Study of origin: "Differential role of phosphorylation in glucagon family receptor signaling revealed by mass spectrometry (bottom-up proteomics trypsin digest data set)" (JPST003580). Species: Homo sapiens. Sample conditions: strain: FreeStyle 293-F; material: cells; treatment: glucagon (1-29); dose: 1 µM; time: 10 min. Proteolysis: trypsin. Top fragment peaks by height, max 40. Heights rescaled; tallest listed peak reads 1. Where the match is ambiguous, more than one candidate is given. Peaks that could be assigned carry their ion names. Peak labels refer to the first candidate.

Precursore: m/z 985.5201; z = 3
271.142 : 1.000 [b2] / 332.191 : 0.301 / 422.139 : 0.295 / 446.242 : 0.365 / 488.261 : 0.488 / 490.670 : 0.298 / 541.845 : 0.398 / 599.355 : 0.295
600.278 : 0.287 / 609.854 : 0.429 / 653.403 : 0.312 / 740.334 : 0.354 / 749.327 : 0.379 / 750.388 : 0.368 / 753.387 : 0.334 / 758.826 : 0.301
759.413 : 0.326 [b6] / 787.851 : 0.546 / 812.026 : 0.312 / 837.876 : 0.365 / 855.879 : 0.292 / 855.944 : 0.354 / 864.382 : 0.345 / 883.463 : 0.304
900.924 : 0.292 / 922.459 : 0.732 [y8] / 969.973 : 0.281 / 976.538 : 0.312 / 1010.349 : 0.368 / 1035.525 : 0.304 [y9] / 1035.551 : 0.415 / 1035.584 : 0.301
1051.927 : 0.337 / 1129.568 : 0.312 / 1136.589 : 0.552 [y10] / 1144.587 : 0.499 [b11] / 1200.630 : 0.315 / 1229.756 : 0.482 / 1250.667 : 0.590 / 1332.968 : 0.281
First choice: [Carbamidomethyl]-NVLIFDLGGGTFDVSILTIDDGIFEVK - 0.30
Measured neutral mass: 2953.538 Da